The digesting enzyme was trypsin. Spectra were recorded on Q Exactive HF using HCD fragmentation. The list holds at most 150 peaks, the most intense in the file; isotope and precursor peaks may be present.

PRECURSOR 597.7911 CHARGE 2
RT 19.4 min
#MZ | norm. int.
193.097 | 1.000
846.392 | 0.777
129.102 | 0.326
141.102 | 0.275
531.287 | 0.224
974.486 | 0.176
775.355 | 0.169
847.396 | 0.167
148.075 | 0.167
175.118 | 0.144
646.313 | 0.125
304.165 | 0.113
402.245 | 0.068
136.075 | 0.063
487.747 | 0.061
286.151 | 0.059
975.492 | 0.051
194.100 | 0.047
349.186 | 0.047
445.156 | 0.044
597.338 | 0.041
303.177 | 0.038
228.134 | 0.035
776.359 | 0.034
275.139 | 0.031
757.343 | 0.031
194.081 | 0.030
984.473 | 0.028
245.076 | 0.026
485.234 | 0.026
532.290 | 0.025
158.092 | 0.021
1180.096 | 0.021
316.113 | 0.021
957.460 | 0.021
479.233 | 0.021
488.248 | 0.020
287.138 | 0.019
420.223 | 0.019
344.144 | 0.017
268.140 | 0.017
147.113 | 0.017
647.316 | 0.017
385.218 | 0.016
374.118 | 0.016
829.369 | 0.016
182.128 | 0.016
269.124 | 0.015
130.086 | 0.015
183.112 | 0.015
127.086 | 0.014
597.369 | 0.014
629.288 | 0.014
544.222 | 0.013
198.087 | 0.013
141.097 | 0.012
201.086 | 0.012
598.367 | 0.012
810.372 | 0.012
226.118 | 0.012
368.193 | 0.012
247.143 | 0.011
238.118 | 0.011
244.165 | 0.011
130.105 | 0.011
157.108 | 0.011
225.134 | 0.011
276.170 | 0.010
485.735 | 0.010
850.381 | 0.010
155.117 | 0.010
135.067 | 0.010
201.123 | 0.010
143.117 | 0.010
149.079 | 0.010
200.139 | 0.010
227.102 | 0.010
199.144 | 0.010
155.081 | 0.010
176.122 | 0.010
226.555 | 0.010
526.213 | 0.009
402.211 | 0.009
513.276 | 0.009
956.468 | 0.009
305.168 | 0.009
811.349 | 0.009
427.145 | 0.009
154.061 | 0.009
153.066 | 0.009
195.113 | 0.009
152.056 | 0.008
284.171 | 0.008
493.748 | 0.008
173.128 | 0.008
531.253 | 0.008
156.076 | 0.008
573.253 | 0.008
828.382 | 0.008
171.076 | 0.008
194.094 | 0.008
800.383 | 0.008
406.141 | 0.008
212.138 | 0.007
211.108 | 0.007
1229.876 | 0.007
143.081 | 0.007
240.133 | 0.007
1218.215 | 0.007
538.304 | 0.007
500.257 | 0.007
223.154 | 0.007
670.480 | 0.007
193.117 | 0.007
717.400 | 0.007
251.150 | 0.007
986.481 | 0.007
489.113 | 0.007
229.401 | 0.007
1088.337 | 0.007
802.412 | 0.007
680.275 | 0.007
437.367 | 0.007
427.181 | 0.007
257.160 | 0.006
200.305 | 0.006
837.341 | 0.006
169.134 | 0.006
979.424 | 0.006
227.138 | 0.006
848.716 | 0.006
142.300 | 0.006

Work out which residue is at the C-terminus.
The residue is arginine (R).

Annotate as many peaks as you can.
y1 = 175.118, y2 = 303.177, y3 = 402.245, y4 = 531.287, y5 = 646.313, y6 = 775.355, y7 = 846.392, y8 = 974.486, y8²⁺ = 487.747, b2 = 349.186, b3 = 420.223, b4²⁺ = 275.139, y1-H2O = 157.108, y1-NH3 = 158.092, y2-NH3 = 286.151, y3-NH3 = 385.218, y4-H2O = 513.276, y5-NH3 = 629.288, y6-H2O = 757.343, y7-H2O = 828.382, y7-NH3 = 829.369, y8-H2O = 956.468, y8-NH3 = 957.460, y8-NH3²⁺ = 479.233, b3-H2O = 402.211, b4-H2O = 531.253, a1 = 193.097, int KA = 200.139, int AE = 201.086, int VQ = 228.134, int ED = 245.076, int AED = 316.113, int DEV = 344.144, int EDE = 374.118, int AEDE = 445.156, immonium Y = 136.075, y1 M+1 = 176.122, y8²⁺ M+1 = 488.248, y4 M+1 = 532.290, y5 M+1 = 647.316, y6 M+1 = 776.359, y7 M+1 = 847.396, y8 M+1 = 975.492

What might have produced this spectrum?
* [Carbamidomethyl]-YKAEDEVQR	fairly high

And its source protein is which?
Heat shock 70 kDa protein 1-like (HSPA1L, P34931), residues 527 to 535; it is shared, with other genes numbering 1.

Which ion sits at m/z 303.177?
m/z 303.177 is due to y2, that is, the last 2 residues (QR), charge 1+.

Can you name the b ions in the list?
b2, b3 and b4.

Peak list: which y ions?
y1, y2, y3, y4, y5, y6, y7 and y8.